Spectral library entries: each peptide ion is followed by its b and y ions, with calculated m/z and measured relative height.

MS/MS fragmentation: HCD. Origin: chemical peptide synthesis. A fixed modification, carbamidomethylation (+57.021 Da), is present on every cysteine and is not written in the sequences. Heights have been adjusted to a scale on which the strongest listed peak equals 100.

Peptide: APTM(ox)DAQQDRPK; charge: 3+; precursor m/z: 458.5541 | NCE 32
(147.113 8%) "y1"
(169.097 24%) "b2"
(200.637 18%) "y3^2"
(244.166 25%) "y2"
(258.150 2%) "y4^2"
(270.145 6%) "b3"
(322.180 7%) "y5^2"
(386.209 6%) "y6^2"
(400.267 40%) "y3"
(417.180 4%) "b4"
(421.728 28%) "y7^2"
(479.241 20%) "y8^2"
(515.294 69%) "y4"
(532.207 50%) "b5"
(552.759 34%) "y9^2"
(565.748 3%) "b10^2"
(603.283 83%) "y10^2"
(643.352 100%) "y5"
(651.809 30%) "y11^2"
(731.303 4%) "b7"
(771.411 29%) "y6"
(842.448 20%) "y7"
(957.475 35%) "y8"
(1104.510 4%) "y9"
(1205.558 2%) "y10"

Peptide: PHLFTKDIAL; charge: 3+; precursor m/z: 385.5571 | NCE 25
(132.102 100%) "y1"
(203.139 12%) "y2"
(235.119 60%) "b2"
(348.203 14%) "b3"
(362.711 2%) "b6^2"
(420.224 32%) "b7^2"
(476.766 34%) "b8^2"
(495.271 12%) "b4"
(512.285 28%) "b9^2"
(529.306 7%) "y9^2"
(596.319 11%) "b5"
(724.414 9%) "b6"
(839.441 17%) "b7"

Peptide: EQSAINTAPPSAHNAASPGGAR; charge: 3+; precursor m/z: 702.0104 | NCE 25
(258.108 6%) "b2"
(345.140 1%) "b3"
(416.178 4%) "b4"
(457.252 2%) "y5"
(469.234 2%) "y10^2"
(529.262 3%) "b5"
(548.268 1%) "y12^2"
(596.794 4%) "y13^2"
(615.321 2%) "y7"
(645.321 100%) "y14^2"
(680.839 25%) "y15^2"
(686.358 2%) "y8"
(731.363 18%) "y16^2"
(744.352 1%) "b7"
(788.385 41%) "y17^2"
(800.401 3%) "y9"
(844.927 14%) "y18^2"
(880.445 3%) "y19^2"
(923.961 13%) "y20^2"
(937.460 2%) "y10"
(1192.582 3%) "y13"
(1289.635 9%) "y14"

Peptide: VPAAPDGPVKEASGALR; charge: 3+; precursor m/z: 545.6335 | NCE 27
(197.128 13%) "b2"
(268.166 6%) "b3"
(339.203 10%) "b4"
(416.238 3%) "y8^2"
(503.294 6%) "y5"
(542.809 42%) "y11^2"
(551.282 6%) "b6"
(574.331 10%) "y6"
(648.849 77%) "y13^2"
(684.367 39%) "y14^2"
(703.373 10%) "y7"
(719.886 100%) "y15^2"
(768.412 55%) "y16^2"
(804.425 3%) "b9"

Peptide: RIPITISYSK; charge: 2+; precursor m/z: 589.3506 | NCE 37
(147.113 52%) "y1"
(234.145 100%) "y2"
(270.192 17%) "b2"
(291.192 7%) "b5^2"
(347.734 2%) "b6^2"
(391.250 11%) "b7^2"
(397.208 22%) "y3"
(454.758 2%) "y8^2"
(480.329 28%) "b4"
(484.240 25%) "y4"
(581.377 56%) "b5"
(597.324 4%) "y5"
(694.461 25%) "b6"
(698.372 5%) "y6"
(781.493 50%) "b7"
(811.456 1%) "y7"
(908.509 6%) "y8"
(944.556 18%) "b8"
(1021.593 1%) "y9"
(1031.588 11%) "b9"